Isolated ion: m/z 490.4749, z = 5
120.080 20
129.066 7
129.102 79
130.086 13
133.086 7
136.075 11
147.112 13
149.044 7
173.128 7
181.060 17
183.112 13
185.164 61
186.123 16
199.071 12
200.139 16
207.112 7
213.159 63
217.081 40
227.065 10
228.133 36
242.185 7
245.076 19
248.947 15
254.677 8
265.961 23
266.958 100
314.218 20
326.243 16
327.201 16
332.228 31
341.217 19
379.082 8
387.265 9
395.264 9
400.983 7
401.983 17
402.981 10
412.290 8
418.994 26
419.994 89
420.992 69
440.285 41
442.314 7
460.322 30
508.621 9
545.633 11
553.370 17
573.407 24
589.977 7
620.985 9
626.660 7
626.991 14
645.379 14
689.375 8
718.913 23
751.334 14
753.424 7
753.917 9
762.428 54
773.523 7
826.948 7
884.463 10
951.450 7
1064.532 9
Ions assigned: Imm-F = 120.080, y1-H2O = 129.102, y1-NH3 = 130.086, y1 = 147.112, a2 = 185.164, b2 = 213.159, y3-H2O = 314.218, b3 = 326.243, int(VLN) = 327.201, y3 = 332.228, int(LNL) = 341.217, y7²⁺ = 387.265, a4 = 412.290, b4 = 440.285, y4-H2O = 442.314, y4 = 460.322, y14³⁺ = 508.621, b5 = 553.370, y5 = 573.407, y16³⁺ = 589.977, y12²⁺ = 645.379, y13²⁺ = 718.913, y14-H2O²⁺ = 753.424, y14-NH3²⁺ = 753.917, y14²⁺ = 762.428, y7 = 773.523, y15²⁺ = 826.948, y16²⁺ = 884.463
Potential peptides:
1) LVLNLQDESFTRGSDSLIKGKK	99%
PTMs: none; Elemental formula: C107H182N30O35; Precursor mass error: -0.1 ppm; Share of listed intensity explained: 48%; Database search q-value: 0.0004; Neutral mass: 2447.338 Da; Order not shown by the fragments: L1-V2, T11-D15, S16-L17, G20-K21

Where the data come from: The sample under study is from Homo sapiens. The analysis was done without digesting the sample with a protease. MS instrument: LTQ Orbitrap | fragmentation: HCD.